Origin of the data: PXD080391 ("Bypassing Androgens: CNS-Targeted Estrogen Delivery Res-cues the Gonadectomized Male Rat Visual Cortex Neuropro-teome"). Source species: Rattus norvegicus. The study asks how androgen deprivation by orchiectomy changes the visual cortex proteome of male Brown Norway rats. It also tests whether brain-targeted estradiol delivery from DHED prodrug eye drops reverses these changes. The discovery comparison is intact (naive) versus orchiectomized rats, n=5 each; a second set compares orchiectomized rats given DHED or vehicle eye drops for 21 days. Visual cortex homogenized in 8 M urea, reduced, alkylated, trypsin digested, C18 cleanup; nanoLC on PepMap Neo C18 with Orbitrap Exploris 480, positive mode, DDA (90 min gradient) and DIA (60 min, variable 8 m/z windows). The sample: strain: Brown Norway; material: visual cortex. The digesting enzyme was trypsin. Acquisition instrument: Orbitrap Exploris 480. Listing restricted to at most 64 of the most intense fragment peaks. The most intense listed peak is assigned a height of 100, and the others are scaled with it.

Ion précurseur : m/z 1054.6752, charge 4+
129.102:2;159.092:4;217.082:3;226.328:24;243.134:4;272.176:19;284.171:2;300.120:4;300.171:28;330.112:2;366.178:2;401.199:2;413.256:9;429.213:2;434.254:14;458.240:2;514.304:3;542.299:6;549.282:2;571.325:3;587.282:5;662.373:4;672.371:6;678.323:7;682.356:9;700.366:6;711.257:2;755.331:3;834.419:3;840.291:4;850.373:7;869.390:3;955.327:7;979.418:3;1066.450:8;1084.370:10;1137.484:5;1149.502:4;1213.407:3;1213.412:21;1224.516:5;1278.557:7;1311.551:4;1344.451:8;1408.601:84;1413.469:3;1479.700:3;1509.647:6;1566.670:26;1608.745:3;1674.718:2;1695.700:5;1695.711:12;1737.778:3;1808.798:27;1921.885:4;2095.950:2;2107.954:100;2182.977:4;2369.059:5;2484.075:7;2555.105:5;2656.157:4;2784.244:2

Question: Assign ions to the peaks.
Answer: 284.171: y2 +HK, 662.373: y5 +HLQ, 834.419: y7 +GD, 1479.700: y14, 1608.745: y15 +E, 1737.778: y16 +E, 869.390: y16^2, 2095.950: y19 +MNI, 2182.977: y20 +S, 1149.502: y21^2 +D, 2369.059: y22 +A, 2484.075: y23 +D, 2555.105: y24 +A, 2656.157: y25 +T, 1566.670: y29^2, 366.178: b3 +DLH, 711.257: b6 +DDD, 840.291: b7 +E, 955.327: b8 +D, 1084.370: b9 +E, 1213.412: b10 +E, 1344.451: b11 +M, 129.102: y1-H2O, 1413.469: b12-H2O

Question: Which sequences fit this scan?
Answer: DLHDDDEDEEMSETADADSMNIEESNQGSTAGDHLQHK [99%]
Apparently also in the isolation window: WLLEGTPSSASEGDEDMRK, 2+, precursor 1054.48. Ions: 300.171: b2, 413.256: b3, 434.254: y3, 542.299: b4, 549.282: y4, 678.323: y5, 700.366: b6, 850.373: y7, 979.418: y8, 1066.450: y9, 1137.484: y10, 1224.516: y11, 1311.551: y12, 1408.601: y13, 1509.647: y14, 1674.718: b16, 1695.711: y16, 1808.798: y17, 1921.885: y18